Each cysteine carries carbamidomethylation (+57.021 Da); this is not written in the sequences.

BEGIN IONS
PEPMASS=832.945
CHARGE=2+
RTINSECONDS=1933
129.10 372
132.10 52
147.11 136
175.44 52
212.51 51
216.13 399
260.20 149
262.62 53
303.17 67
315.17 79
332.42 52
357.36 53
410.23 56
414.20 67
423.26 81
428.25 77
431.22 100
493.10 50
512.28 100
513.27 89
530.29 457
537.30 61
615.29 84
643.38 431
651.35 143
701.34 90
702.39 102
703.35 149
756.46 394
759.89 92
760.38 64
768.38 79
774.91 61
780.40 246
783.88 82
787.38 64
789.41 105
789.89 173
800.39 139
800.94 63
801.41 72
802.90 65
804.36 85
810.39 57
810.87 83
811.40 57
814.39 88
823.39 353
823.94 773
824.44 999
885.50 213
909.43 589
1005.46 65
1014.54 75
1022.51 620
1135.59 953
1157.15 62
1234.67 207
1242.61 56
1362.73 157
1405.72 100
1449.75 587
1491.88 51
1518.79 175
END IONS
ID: SKSQVLLEENNYLK, 99%
Mods: none
Calculated mass: 1663.8781 Da
Cleavages seen: 12 of 13
Measured neutral mass: 1663.875 Da
What each peak is: y1-H2O 129.10, y1 147.11, b2 216.13, y2 260.20, b3 303.17, internal-SQV 315.17, b4-NH3 414.20, y3 423.26, internal-SQVL 428.25, b4 431.22, b5-H2O 512.28, b5-NH3 513.27, b5 530.29, y4 537.30, b6 643.38, y5 651.35, b12++ 703.35, b7 756.46, b13++ 759.89, y6 780.40, p-H2O++ 823.94, p-NH3++ 824.44, b8 885.50, y7 909.43, b9 1014.54, y8 1022.51, y9 1135.59, y10 1234.67, b11 1242.61, y11 1362.73, y12 1449.75, b13 1518.79

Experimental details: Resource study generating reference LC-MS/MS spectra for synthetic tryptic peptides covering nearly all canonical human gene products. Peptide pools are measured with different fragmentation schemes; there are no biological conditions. The sample: run type: standard. Fragmentation by HCD. These are synthetic peptides, not a digest.